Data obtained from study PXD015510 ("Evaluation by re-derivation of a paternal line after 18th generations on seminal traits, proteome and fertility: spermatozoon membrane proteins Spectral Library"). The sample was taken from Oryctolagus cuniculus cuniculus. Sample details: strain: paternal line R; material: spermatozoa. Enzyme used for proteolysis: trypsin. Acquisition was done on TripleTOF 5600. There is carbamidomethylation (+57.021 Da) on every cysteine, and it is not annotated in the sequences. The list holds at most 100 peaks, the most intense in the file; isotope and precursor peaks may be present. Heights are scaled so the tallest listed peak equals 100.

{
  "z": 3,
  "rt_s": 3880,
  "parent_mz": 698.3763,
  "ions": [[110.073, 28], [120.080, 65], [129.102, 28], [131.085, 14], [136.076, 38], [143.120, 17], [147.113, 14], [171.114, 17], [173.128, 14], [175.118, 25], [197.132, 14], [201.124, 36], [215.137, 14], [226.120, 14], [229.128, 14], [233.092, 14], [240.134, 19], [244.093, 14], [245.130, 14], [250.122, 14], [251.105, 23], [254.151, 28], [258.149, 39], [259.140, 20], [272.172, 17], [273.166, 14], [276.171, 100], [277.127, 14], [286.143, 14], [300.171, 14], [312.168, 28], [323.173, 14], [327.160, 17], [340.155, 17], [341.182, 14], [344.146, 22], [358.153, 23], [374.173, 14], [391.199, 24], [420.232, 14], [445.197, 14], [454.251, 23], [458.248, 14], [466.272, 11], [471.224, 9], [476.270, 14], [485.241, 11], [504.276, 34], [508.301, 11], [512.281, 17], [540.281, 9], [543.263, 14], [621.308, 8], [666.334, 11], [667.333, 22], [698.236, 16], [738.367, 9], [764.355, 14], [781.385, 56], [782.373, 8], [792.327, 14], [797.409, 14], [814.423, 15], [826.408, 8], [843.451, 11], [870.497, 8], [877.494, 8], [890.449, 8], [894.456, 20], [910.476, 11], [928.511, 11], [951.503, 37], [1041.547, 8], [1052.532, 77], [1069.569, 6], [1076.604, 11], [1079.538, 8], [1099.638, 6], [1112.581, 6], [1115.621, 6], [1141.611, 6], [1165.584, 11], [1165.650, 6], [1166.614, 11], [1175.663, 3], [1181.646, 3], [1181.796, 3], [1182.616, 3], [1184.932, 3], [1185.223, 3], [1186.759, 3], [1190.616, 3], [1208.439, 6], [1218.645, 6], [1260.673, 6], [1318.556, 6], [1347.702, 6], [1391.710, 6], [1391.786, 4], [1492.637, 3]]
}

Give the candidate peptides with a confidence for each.
- SGLTVEDLIITGINYLDTR, firm

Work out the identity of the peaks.
mz,ion
136.076,Imm-Y
175.118,y1
240.134,b3-H2O
258.149,b3
259.140,y2-NH3
276.171,y2
341.182,b4-H2O
344.146,internal VED
374.173,y3-NH3
391.199,y3
504.276,y4
667.333,y5
764.355,y6-NH3
781.385,y6
797.409,b8-H2O
894.456,y7
910.476,b9-H2O
928.511,b9
951.503,y8
1052.532,y9
1181.646,b12-H2O
1260.673,y11-H2O
1391.786,y12

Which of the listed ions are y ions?
y1, y2, y3, y4, y5, y6, y7, y8, y9 and y12.

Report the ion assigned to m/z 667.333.
mz=667.333; ion=y5; description=the last 5 residues (YLDTR), charge 1+